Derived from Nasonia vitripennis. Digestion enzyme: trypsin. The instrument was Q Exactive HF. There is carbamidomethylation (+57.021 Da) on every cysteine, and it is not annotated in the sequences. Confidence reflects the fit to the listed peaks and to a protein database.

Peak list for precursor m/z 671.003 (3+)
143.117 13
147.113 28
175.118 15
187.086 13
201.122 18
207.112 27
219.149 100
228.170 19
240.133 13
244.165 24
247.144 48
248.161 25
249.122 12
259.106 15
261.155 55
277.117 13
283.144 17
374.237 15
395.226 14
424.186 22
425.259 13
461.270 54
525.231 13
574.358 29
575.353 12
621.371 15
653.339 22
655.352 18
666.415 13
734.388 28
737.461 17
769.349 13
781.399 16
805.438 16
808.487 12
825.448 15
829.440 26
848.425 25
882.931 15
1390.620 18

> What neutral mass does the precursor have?
The expression (m/z − 1.00728) × 3 evaluates to 2009.987 Da.

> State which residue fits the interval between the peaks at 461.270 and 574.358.
A residue mass of 113.084, that of leucine or isoleucine (L/I), matches the observed gap of 113.088.

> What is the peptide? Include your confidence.
FVVKFPSGGDENCISIGGK, very strong

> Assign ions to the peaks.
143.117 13 none
147.113 28 y1
175.118 15 none
187.086 13 none
201.122 18 internal-IS
207.112 27 none
219.149 100 a2
228.170 19 internal-VK
240.133 13 none
244.165 24 none
247.144 48 b2
248.161 25 none
249.122 12 none
259.106 15 none
261.155 55 y3
277.117 13 none
283.144 17 none
374.237 15 y4
395.226 14 none
424.186 22 none
425.259 13 none
461.270 54 y5
525.231 13 none
574.358 29 y6
575.353 12 none
621.371 15 b5
653.339 22 none
655.352 18 none
666.415 13 none
734.388 28 y7
737.461 17 none
769.349 13 y15 2+
781.399 16 none
805.438 16 none
808.487 12 none
825.448 15 none
829.440 26 none
848.425 25 y8
882.931 15 y17 2+
1390.620 18 y14

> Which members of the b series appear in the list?
b2 and b5.

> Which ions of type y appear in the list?
y1, y3, y4, y5, y6, y7, y8, y14, y15 and y17.

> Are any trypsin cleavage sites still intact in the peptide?
Cleavage was missed after K4, for a total of 1.